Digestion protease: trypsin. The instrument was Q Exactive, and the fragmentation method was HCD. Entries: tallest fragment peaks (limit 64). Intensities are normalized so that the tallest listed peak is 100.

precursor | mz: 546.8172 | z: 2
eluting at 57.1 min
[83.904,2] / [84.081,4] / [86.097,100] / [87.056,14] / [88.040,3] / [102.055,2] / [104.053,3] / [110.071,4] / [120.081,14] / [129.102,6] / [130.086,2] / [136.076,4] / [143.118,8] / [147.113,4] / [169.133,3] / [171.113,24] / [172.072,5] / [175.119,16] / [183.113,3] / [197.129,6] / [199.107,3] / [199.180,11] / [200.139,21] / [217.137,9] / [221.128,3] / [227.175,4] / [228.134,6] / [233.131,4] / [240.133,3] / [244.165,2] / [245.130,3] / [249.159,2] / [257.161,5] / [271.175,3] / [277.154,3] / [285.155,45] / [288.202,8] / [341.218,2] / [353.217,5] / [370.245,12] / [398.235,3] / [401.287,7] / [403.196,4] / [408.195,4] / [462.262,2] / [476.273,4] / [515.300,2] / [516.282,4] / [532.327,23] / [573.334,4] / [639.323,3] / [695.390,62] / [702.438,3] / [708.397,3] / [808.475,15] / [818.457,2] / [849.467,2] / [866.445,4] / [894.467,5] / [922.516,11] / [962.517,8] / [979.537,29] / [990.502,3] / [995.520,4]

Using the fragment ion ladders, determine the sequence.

The uncharged mass of the precursor at m/z 546.8172 (2+) is 1091.620 Da.

Start at 19.018 (water plus a proton) and follow the y series from the C-terminus:
y1 175.119: +156.101 = R
y2 288.202: +113.083 = L/I
y3 401.287: +113.085 = L/I
y4 532.327: +131.040 = M
y5 695.390: +163.063 = Y
y6 808.475: +113.085 = L/I
y7 922.516: +114.041 = N
y8 979.537: +57.021 = G
Last y -> MH+ (whole peptide): 113.09 = L/I

b series from the N-terminal end, starting value H+ (1.007):
b2 171.113: +170.106 = a gap that fits A + V, or G + L/I (order open)
b3 285.155: +114.042 = N
b4 398.235: +113.080 = L/I

Record: peptide IGNIYMLLR, matched; mass 1091.616 Da, calculated. The mass differences alone cannot distinguish L from I.

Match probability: 0.99
Matched peaks: 86.097 (Imm-L/I), 87.056 (Imm-N), 104.053 (Imm-M), 136.076 (Imm-Y), 143.118 (a2), 171.113 (b2), 172.072 (internal GN), 175.119 (y1), 199.180 (internal LL-CO), 200.139 (internal NI-CO), 217.137 (internal ML-CO), 227.175 (internal LL), 228.134 (internal NI), 245.130 (internal ML), 249.159 (internal IY-CO), 257.161 (a3), 271.175 (y2-NH3), 277.154 (internal IY), 285.155 (b3), 288.202 (y2), 370.245 (a4), 398.235 (b4), 401.287 (y3), 408.195 (internal IYM), 515.300 (y4-NH3), 532.327 (y4), 695.390 (y5), 808.475 (y6), 922.516 (y7), 962.517 (y8-NH3), 979.537 (y8)